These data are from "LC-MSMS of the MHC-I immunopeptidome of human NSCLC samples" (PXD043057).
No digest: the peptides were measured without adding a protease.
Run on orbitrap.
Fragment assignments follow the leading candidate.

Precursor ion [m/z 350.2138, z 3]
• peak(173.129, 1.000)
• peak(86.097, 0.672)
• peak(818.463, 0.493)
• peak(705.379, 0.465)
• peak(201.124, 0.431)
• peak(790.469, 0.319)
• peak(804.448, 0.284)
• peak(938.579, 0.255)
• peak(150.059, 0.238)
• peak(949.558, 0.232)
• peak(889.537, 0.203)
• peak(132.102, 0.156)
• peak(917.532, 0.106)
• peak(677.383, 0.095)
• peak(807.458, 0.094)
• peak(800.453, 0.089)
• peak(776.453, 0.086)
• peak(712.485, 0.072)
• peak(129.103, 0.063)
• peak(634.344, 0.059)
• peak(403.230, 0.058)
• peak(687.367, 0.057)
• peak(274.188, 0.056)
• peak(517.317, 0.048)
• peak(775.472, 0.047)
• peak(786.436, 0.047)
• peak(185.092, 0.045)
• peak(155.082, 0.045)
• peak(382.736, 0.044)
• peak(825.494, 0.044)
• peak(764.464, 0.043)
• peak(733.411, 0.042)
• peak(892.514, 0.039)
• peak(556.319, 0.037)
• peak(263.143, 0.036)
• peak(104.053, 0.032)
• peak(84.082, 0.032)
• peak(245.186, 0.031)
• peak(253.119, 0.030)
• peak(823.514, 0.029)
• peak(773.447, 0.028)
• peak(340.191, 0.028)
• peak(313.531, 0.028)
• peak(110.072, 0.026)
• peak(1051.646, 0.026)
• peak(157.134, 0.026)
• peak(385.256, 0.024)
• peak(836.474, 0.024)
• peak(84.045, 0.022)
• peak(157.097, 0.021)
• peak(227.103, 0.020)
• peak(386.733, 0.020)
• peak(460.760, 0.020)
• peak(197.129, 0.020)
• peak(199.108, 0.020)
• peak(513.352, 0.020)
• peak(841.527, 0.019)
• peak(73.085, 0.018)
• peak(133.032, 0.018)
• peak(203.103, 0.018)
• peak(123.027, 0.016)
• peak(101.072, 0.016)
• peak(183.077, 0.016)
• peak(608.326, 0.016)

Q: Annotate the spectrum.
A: 132.10 y1 | 245.19 y2 | 949.56 y8 | 197.13 b2 | 733.41 b6 | 804.45 b7 | 917.53 b8 | 786.44 b7-H2O | 776.45 a7 | 889.54 a8 | 634.34 internal-PKRDH | 705.38 internal-PKRDHA | 84.08 K-NH3 immonium | 86.10 L/I immonium | 110.07 H immonium

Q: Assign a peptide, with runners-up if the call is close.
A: VPKRDHALL
How sure: 0.98

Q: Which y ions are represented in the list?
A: y1, y2 and y8.

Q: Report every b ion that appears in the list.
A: b2, b6, b7 and b8.

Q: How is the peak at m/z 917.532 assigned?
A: At m/z 917.532 the ion is b8, which denotes the first 8 residues (VPKRDHAL), charge 1+.

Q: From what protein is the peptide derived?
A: Alpha-actinin-4 (ACTN4, O43707), residues 630 to 638.